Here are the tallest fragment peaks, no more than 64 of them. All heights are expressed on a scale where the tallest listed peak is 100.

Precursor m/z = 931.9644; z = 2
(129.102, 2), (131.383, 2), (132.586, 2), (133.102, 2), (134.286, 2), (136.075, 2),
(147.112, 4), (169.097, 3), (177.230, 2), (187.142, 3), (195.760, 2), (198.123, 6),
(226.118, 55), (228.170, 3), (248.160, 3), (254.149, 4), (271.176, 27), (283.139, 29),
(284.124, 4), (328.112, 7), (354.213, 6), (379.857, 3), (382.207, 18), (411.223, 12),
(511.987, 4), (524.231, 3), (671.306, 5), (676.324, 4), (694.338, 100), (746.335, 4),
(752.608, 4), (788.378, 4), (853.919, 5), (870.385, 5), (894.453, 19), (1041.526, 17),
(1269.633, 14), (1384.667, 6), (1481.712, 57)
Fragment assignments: 147.11 y1+ +K | 248.16 y2+ +T | 411.22 y3+ +Y | 694.34 y6+ +PAD | 894.45 y8+ +TV | 1041.53 y9+ +F | 1269.63 y11+ +DL | 1384.67 y12+ +D | 1481.71 y13+ +P | 853.92 y15++ +PQ | 254.15 b3+ +VGP | 382.21 b4+ +Q | 676.32 y6-H2O+ | 129.10 a2+ | 354.21 a4+ | 169.10 internal PA | 198.12 internal PQ-CO | 226.12 internal PQ | 283.14 internal GPQ | 284.12 internal PAD | 328.11 internal PDD | 136.08 immonium Y
Likeliest peptide: VGPQPDDLFTVPADYTK (very high)
Precursor error: +2.4 ppm
Matched intensity: 83%
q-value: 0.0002
Taxon: Candidatus Thiodictyon
Observed mass: 1861.914 Da

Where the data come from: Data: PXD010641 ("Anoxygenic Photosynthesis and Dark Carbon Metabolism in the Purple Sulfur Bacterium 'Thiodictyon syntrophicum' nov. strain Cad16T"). The sample was sourced from Candidatus Thiodictyon syntrophicum str. Cad16. Sample conditions: strain: Cad16T; genome: GCA_002813775.1; material: cells from in situ dialysis bag culture; medium: autotrophic Pfennig's medium II; setting: Lake Cadagno chemocline, in situ. The enzyme used for digestion was trypsin. Instrument and fragmentation method: Q Exactive, HCD.